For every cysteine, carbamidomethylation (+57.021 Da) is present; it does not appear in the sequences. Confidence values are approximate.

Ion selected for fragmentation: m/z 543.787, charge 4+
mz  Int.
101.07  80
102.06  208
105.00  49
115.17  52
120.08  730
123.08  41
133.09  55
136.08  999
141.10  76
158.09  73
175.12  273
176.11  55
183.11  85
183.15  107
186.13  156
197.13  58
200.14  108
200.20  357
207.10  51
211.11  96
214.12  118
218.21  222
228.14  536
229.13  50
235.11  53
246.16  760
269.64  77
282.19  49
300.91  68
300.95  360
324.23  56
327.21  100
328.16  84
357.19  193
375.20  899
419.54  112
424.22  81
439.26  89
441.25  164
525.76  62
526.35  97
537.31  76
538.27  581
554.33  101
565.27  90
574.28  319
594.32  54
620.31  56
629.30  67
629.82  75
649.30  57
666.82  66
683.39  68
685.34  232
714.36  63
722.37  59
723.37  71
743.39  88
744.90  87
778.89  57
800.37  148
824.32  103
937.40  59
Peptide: INVNLELTQPLLDFYEAR and an aluminium ion in place of three protons (+23.958 Da), position not fixed by the fragments
Probability correct: 0.90
Species: Carnobacterium maltaromaticum
Fragment annotation: 136.08 immonium Y, 375.20 y3, 246.16 y2, 120.08 immonium F, 538.27 y4, 228.14 b2, 574.28 y9^2+, 175.12 y1, 685.34 y5, 102.06 immonium E, 357.19 y3-18, 441.25 b4, 186.13 int(NV-28), 214.12 int(NV), 200.14 a2, 824.32 y6, 554.33 b5, 327.21 b3, 211.11 b2-17, 565.27 y9-18^2+, 424.22 b4-17, 101.07 immonium Q, 269.64 y4^2+, 537.31 b5-17, 158.09 y1-17, 683.39 b6, 629.30 y10-18^2+, 937.40 y7, 324.23 int(PLL), 229.13 y2-17

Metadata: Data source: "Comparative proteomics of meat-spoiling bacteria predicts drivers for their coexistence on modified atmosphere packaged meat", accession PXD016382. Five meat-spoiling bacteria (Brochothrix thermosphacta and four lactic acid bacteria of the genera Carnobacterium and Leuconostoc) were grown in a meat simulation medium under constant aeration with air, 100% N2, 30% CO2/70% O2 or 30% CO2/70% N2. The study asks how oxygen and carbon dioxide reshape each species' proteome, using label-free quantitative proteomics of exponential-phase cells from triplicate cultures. Recorded for this sample: material: bacterial cells; medium: meat simulation medium; time: exponential growth phase. The protease here was trypsin. For these measurements the instrument was Q Exactive HF-X and fragmentation was done by HCD.